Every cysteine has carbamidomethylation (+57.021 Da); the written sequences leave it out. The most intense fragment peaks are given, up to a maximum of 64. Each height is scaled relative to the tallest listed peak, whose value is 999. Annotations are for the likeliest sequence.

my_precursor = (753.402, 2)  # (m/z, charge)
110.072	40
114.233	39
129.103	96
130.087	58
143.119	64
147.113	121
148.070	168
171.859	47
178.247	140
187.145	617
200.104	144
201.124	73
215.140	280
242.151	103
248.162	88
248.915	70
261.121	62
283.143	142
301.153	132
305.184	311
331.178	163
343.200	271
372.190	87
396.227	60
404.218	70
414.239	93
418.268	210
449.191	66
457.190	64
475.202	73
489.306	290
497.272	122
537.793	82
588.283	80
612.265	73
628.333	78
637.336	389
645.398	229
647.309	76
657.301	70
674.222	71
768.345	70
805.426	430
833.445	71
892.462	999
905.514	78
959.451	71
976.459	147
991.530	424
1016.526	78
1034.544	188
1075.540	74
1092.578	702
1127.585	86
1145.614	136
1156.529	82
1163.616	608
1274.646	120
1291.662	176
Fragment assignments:
y1-H2O: 129.103
y1-NH3: 130.087
y1: 147.113
a2: 187.145
internal QA: 200.104
internal TV: 201.124
b2: 215.140
internal LQ: 242.151
y2: 248.162
internal QAT-H2O: 283.143
internal QAT: 301.153
y3: 305.184
b3: 343.200
b4-H2O: 396.227
b4: 414.239
y4: 418.268
y5: 489.306
b5-H2O: 497.272
y11-H2O^2: 537.793
y13-H2O^2: 637.336
y7: 645.398
y8: 805.426
y9: 892.462
y10: 991.530
y11-NH3: 1075.540
y11: 1092.578
y12-H2O: 1145.614
y12: 1163.616
y13-NH3: 1274.646
y13: 1291.662
Best hit: TLQATVSCGVAIGTK
Probability correct: 99%
Other possibilities: nothing close
Formula: C63H112N18O22S; Share of listed intensity explained: 75%; Bonds covered: 12 of 14; Protein's organism: Caenorhabditis elegans; Order not fixed by the main ion series: T1-L2, G9-V10

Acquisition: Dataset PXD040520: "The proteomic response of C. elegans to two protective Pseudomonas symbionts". Organism(s): Caenorhabditis elegans. Conditions of this sample: material: whole body; genotype: wild type; treatment: Pseudomonas lurida MYb11; time: 12 h post L4 (young adult); medium: peptone-free medium plates. The protein sample was treated with trypsin for digestion. Fragmentation: HCD; instrument: Orbitrap Fusion Lumos.